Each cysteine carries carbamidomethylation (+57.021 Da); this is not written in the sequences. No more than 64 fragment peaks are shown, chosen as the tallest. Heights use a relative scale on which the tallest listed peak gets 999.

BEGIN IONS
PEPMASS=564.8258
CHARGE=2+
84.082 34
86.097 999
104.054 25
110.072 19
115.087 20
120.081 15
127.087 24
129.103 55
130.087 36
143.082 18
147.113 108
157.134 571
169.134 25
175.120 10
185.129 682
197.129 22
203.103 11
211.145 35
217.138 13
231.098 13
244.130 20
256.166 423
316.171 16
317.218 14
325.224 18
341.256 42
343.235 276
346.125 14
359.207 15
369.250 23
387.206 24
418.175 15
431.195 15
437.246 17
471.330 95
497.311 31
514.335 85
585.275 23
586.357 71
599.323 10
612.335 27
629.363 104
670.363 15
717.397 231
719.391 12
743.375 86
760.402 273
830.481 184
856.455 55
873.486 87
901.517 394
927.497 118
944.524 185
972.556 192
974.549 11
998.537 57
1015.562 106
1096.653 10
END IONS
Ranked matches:
1. IAALMDK(carb)PVK | high
PTMs: carbamylation on K7
Elemental formula: C50H89N13O14S
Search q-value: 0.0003
Observed mass: 1127.637 Da
Fragment assignments: y1 +K at 147.113; y3 +PV at 343.235; y4 +K(carb) at 514.335; y5 +D at 629.363; y6 +M at 760.402; y7 +L at 873.486; y7²⁺ at 437.246; y8 +A at 944.524; y9 +A at 1015.562; b2 +IA at 185.129; b3 +A at 256.166; b4 +L at 369.250; y1-H2O at 129.103; y1-NH3 at 130.087; y3-H2O at 325.224; y4-NH3 at 497.311; y5-NH3 at 612.335; y6-NH3 at 743.375; y7-NH3 at 856.455; y8-NH3 at 927.497; y9-NH3 at 998.537; a2 at 157.134; a4 at 341.256; int. AA-CO at 115.087; int. AA at 143.082; int. PV-CO at 169.134; int. PV at 197.129; int. ALM at 316.171; int. AALM at 387.206; int. MDK(carb) at 418.175; int. ALMD at 431.195; Imm-K-NH3 at 84.082; Imm-L/I at 86.097; Imm-M at 104.054

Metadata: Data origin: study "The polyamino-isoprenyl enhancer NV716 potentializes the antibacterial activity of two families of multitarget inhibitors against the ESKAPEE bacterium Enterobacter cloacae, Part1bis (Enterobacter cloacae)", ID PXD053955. Species of origin: Enterobacter cloacae. Sample details: strain: ATCC 23355; material: cell lysate; extract: streptavidin enrichment of click-labelled proteins. Protease for the digest: trypsin. Instrument of acquisition: Q Exactive Plus. Where isotope peaks gave a fragment's charge, it was converted to its singly charged m/z.